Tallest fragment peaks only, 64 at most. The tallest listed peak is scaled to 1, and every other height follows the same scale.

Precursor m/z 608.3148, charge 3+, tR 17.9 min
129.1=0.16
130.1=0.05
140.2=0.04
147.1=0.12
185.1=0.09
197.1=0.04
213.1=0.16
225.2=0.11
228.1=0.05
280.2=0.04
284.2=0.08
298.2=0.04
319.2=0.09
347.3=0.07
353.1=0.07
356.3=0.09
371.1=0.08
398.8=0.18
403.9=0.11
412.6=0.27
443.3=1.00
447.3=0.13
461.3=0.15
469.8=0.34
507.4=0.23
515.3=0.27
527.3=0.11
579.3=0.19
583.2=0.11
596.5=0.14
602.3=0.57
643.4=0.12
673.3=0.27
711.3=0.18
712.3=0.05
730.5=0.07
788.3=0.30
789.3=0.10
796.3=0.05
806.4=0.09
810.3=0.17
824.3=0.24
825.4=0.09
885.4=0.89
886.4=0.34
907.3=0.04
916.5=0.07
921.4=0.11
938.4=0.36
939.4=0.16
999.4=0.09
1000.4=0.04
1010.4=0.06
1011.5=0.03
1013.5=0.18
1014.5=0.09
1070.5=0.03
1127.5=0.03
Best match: KSHSSPSLNPDASPVTAK
ID confidence: 99%
Modifications: none
Calculated mass: 1821.9221 Da
Precursor error: +0.3 ppm
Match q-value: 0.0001
Residues whose order the peaks leave open: K1-H3, P6-S7, P14-V15, T16-A17
Annotated peaks:
129.1=0.16 y1-H2O
130.1=0.05 none
140.2=0.04 none
147.1=0.12 y1
185.1=0.09 none
197.1=0.04 none
213.1=0.16 none
225.2=0.11 none
228.1=0.05 none
280.2=0.04 none
284.2=0.08 none
298.2=0.04 none
319.2=0.09 y3
347.3=0.07 none
353.1=0.07 b3
356.3=0.09 b7++
371.1=0.08 none
398.8=0.18 none
403.9=0.11 none
412.6=0.27 b8++
443.3=1.00 y9++
447.3=0.13 none
461.3=0.15 none
469.8=0.34 b9++
507.4=0.23 none
515.3=0.27 y5
527.3=0.11 b5
579.3=0.19 none
583.2=0.11 none
596.5=0.14 none
602.3=0.57 y6
643.4=0.12 none
673.3=0.27 y7
711.3=0.18 b7
712.3=0.05 b7 M+1
730.5=0.07 none
788.3=0.30 y8
789.3=0.10 y8 M+1
796.3=0.05 none
806.4=0.09 b8-H2O
810.3=0.17 none
824.3=0.24 b8
825.4=0.09 b8 M+1
885.4=0.89 y9
886.4=0.34 y9 M+1
907.3=0.04 none
916.5=0.07 none
921.4=0.11 b9-NH3
938.4=0.36 b9
939.4=0.16 b9 M+1
999.4=0.09 y10
1000.4=0.04 y10 M+1
1010.4=0.06 none
1011.5=0.03 none
1013.5=0.18 none
1014.5=0.09 none
1070.5=0.03 none
1127.5=0.03 none

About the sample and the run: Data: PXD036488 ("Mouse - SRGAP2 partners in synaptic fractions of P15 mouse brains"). Species of origin: Mus musculus. Sample details: strain: Swiss; material: brain synaptic membrane fraction; time: postnatal day 15; extract: co-immunoprecipitation, on-bead tryptic digest. Proteolysis: trypsin. The measurements used Orbitrap Fusion as the mass spectrometer and HCD for fragmentation. MS2 resolution: low (0.5 m/z tolerance).